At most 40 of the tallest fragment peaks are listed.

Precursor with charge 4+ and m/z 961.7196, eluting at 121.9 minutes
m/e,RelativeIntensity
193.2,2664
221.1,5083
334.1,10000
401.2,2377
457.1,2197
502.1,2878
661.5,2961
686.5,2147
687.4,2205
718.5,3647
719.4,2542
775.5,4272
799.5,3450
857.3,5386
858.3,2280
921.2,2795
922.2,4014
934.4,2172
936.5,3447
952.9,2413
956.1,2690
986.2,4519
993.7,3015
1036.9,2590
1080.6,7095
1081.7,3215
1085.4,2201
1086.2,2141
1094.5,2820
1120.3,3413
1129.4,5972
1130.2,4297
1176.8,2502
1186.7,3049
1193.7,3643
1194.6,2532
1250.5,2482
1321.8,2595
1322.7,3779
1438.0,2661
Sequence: GYLVSVDGYMNM(+15.99)QLANTEEYIDGALSGHLGEVLIR, 0.55; alternatively GYLVSVDGYM(+15.99)NMQLANTEEYIDGALSGHLGEVLIR, 0.40
Same sequence; the site is what is uncertain.
Fragment annotation, assuming the first: {"y3": 401.2, "y6": 686.5, "y7": 799.5, "y8": 936.5, "y9": 993.7, "y10": 1080.6, "y11": 1193.7, "y13": 1321.8, "y13^2+": 661.5, "y15^2+": 775.5, "y18^2+": 986.2, "y19^2+": 1036.9, "y21^2+": 1129.4, "b2": 221.1, "b3": 334.1, "b10": 1085.4, "b5-18": 502.1, "a2": 193.2, "y22-18^2+ or y11-17": 1176.8, "y10 isotope": 1081.7, "y11 isotope": 1194.6}

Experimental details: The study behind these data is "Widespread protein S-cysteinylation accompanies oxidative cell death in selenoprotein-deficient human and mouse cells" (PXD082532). Organisms in this study: Homo sapiens and Mus musculus. Sample conditions: extract: in-gel tryptic digest. The protein sample was treated with trypsin for digestion. The measurements used Orbitrap Fusion Lumos as the mass spectrometer and HCD for fragmentation. MS2 resolution: low (0.5 m/z tolerance).